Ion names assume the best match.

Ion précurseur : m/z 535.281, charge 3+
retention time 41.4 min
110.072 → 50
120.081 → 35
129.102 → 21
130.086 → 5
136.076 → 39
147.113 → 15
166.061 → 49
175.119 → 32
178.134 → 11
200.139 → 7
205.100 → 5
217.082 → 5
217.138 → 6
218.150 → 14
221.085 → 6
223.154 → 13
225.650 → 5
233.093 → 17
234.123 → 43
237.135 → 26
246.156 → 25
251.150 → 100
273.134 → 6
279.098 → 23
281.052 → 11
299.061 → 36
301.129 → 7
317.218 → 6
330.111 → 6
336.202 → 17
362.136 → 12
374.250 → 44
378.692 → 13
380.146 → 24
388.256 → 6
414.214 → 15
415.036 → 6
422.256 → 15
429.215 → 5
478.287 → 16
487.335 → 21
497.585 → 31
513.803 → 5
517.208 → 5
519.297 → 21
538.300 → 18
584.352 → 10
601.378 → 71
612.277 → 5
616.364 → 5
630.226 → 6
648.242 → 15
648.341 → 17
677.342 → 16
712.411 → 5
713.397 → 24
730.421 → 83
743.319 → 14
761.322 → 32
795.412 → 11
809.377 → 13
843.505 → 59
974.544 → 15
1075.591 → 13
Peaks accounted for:
| m/z | ion |
|---|---|
| 246.156 | y2 +RA |
| 374.250 | y3 +K |
| 487.335 | y4 +L |
| 601.378 | y5 +N |
| 730.421 | y6 +E |
| 843.505 | y7 +I |
| 422.256 | y7++ |
| 974.544 | y8 +M |
| 1075.591 | y9 +T |
| 538.300 | y9++ |
| 677.342 | y11++ +YD |
| 497.585 | y12+++ +H |
| 251.150 | b2 +IH |
| 414.214 | b3 +Y |
| 761.322 | b6 +DTM |
| 584.352 | y5-NH3 |
| 712.411 | y6-H2O |
| 713.397 | y6-NH3 |
| 612.277 | b5-H2O |
| 743.319 | b6-H2O |
| 223.154 | a2 |
| 205.100 | internal TM-CO |
| 217.082 | internal DT |
| 233.093 | internal TM |
| 273.134 | internal HY-CO |
| 279.098 | internal YD |
| 301.129 | internal HY |
| 362.136 | internal YDT-H2O |
| 380.146 | internal YDT |
| 517.208 | internal HYDT |
| 110.072 | Imm-H |
| 136.076 | Imm-Y |
Candidates:
1) IHYDTMIENLKRA, very strong
Mods: none
Elemental formula: C70H114N20O21S
Intensity explained: 63%
Protein's organism: Homo sapiens
Precursor neutral mass: 1602.821 Da
Order not shown by the fragments: R12-A13

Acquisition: Taxon: Homo sapiens. Note that fragmentation was by HCD.